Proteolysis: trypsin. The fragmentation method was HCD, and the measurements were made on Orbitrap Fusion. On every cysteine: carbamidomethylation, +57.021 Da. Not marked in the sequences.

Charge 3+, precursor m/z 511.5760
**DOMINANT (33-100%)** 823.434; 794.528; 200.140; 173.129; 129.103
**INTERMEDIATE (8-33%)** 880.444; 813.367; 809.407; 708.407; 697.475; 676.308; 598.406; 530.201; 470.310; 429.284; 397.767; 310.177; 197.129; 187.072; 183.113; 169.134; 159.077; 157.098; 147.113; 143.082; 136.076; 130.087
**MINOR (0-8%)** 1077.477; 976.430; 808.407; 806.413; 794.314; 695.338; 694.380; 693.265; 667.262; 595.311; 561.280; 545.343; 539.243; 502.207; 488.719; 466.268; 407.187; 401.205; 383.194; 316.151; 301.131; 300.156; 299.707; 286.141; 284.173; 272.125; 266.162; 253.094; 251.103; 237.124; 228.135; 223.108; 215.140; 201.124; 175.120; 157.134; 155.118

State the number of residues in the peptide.
Its length is 13 residues.

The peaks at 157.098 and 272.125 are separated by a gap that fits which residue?
A gap of 115.027 fits aspartate (D), residue mass 115.027.

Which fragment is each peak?
  147.113 y(1)
  284.173 y(2)
  561.280 y(4)
  676.308 y(5)
  813.367 y(6)
  407.187 y(6)^2+
  976.430 y(7)
  488.719 y(7)^2+
  1077.477 y(8)
  539.243 y(8)^2+
  157.098 b(2)
  272.125 b(3)
  130.087 y(1)-NH3
  266.162 y(2)-H2O
  129.103 a(2)
  286.141 internal VDA
  300.156 internal DAL
  401.205 internal DALT
  530.201 internal YHN[Deamidated]N
  136.076 immonium Y

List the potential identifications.
GVDALTYHN[Deamidated]NYHK [0.95]